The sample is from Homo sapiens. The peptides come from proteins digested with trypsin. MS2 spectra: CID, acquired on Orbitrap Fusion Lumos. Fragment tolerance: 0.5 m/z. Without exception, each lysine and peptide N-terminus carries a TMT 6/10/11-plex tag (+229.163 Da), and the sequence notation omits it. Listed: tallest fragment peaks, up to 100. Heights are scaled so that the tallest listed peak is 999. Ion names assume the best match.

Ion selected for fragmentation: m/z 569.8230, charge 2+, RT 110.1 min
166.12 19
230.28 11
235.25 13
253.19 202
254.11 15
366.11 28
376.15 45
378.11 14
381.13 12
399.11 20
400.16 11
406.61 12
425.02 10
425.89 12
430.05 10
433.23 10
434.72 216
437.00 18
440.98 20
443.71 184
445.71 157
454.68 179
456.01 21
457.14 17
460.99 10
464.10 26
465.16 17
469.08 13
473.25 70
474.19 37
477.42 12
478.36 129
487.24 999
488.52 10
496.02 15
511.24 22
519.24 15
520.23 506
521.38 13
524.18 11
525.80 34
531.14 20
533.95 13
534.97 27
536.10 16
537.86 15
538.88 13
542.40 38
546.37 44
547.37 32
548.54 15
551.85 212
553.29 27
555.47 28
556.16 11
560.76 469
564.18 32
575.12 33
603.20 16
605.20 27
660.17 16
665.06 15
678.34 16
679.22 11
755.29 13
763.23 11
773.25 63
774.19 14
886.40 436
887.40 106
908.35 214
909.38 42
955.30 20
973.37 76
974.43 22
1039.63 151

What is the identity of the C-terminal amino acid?
That is phenylalanine (F).

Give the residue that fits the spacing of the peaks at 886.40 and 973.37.
With a residue mass of 87.03, serine (S) matches the gap of 86.97.

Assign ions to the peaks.
| m/z | ion |
|---|---|
| 560.76 | precursor-H2O 2+ |
| 886.40 | b6 |
| 253.19 | y2 |
| 887.40 | b6 iso1 |
| 973.37 | b7 |
| 773.25 | b5 |
| 575.12 | b3 |
| 564.18 | y5 |
| 366.11 | y3 |
| 974.43 | b7 iso1 |
| 456.01 | b2-H2O |
| 774.19 | b5 iso1 |

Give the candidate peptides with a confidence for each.
LMTPTLSF
P(correct): 95%